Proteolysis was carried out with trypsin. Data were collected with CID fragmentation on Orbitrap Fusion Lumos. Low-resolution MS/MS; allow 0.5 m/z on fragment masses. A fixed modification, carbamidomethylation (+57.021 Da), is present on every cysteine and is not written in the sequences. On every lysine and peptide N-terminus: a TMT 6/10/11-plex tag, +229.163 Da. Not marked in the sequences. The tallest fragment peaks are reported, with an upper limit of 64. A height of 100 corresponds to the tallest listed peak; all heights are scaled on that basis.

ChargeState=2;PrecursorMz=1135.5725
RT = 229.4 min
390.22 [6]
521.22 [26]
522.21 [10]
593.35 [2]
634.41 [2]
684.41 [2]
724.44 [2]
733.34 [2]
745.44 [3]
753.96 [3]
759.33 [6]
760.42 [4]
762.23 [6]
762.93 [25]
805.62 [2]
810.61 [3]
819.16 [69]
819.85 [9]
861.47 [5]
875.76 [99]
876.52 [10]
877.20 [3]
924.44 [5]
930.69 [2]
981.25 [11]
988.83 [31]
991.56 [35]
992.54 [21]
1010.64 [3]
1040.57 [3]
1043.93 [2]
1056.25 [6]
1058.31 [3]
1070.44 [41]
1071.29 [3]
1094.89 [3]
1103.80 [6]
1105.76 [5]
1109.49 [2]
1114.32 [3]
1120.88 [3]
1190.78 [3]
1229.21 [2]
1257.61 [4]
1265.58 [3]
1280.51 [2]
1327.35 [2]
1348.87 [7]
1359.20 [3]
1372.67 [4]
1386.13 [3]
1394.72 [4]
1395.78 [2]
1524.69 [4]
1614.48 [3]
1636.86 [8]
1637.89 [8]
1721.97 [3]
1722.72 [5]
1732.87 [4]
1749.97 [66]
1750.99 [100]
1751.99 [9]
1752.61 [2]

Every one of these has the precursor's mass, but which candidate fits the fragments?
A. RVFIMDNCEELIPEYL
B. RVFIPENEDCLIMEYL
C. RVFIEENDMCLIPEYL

A, which is RVFIMDNCEELIPEYL. Compare the matched b and y ions: 16 for A, 5 for B and 11 for C.

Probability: 0.99
Ions assigned: 521.22 y4, 522.21 y4 isotope, 634.41 y5, 745.44 b4, 819.16 b11^2+, 875.76 b12^2+, 876.52 y7 or b5, 988.83 b14^2+, 991.56 b6, 992.54 b6 isotope, 1070.44 b15^2+, 1105.76 b7, 1265.58 b8, 1636.86 b11, 1637.89 b11 isotope, 1721.97 a12, 1732.87 b12-NH3, 1749.97 b12